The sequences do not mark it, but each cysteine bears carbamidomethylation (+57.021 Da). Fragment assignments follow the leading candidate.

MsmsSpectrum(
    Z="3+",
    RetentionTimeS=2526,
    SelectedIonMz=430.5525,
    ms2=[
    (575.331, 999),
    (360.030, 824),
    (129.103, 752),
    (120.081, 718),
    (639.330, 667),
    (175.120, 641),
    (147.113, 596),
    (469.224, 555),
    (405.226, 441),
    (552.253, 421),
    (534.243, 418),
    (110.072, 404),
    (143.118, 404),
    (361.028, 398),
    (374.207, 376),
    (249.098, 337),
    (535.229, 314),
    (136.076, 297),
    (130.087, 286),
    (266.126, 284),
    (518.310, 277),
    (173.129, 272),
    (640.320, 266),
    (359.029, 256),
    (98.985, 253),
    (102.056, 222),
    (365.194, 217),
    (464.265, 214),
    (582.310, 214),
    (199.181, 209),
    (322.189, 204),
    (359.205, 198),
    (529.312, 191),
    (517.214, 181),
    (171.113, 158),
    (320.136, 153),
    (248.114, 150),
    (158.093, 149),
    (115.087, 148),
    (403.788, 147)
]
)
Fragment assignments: 575.331 y5-CH4SO | 120.081 imm. F | 639.330 y5 | 175.120 y1 | 469.224 y3 | 405.226 y3-CH4SO | 552.253 b5 | 534.243 b5-H2O | 110.072 imm. H | 249.098 b2-NH3 | 535.229 b5-NH3 | 266.126 b2 | 518.310 y4-CH4SO | 582.310 y4 | 322.189 y2 | 320.136 b3-NH3 | 248.114 b2-H2O | 158.093 y1-NH3
Peptide: QHATNVGIM[+15.9949]FR
Confidence: near certain
Alternatives: none
PTMs: oxidation on M9 | Molecular formula: C55H88N18O16S | Monoisotopic mass: 1288.6346 Da | Precursor error: +0.8 ppm | Share of listed intensity explained: 52% | Bond coverage: 7 of 10 | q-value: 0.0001 | From protein: Fumarylacetoacetase (FAH, P16930) | Protein positions: 132-142 | Protein's organism: Homo sapiens

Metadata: The sample was prepared from Homo sapiens. Sample conditions: time: 7 h; method: label-free. Digestion enzyme: trypsin. Fragmented by HCD.